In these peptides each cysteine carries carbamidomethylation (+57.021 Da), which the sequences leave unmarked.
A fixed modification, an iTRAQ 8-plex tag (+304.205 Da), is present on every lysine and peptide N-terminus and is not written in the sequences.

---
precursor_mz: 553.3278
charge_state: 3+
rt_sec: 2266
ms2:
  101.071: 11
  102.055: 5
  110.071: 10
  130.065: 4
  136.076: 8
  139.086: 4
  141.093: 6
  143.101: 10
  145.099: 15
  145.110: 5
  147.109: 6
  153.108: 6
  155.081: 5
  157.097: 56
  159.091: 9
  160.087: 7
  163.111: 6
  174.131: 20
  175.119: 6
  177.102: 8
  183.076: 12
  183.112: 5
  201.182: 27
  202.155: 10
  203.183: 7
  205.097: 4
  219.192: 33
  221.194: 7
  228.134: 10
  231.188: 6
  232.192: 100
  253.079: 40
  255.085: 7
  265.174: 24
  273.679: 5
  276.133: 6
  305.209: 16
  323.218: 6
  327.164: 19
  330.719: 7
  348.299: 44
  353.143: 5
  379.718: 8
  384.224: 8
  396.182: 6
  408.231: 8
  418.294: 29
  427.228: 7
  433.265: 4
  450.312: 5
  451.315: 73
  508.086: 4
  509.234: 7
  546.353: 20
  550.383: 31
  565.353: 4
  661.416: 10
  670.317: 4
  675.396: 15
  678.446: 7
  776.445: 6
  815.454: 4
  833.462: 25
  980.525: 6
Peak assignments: 451.315 y1 +K, 550.383 y2 +V, 678.446 y3 +Q, 418.294 b1 +L, 546.353 b2 +Q, 675.396 b3 +E, 776.445 b4 +T, 833.462 b5 +G, 980.525 b6 +F, 661.416 y3-NH3, 815.454 b5-H2O, 101.071 immonium Q, 102.055 immonium E, 305.209 tag ion
Top hit: LQETGFQVK (0.99)
Mods: only the fixed ones; Molecular formula: C61[13C]14H124N18[15N]2O21; Calculated monoisotopic mass: 1656.9660 Da; Precursor error: -2.7 ppm; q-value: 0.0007

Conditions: The material is from Penaeus vannamei. Sample conditions: material: hepatopancreas; treatment: white spot syndrome virus infection; time: 12 h post infection. Protease: trypsin. Acquisition was done on Q Exactive HF.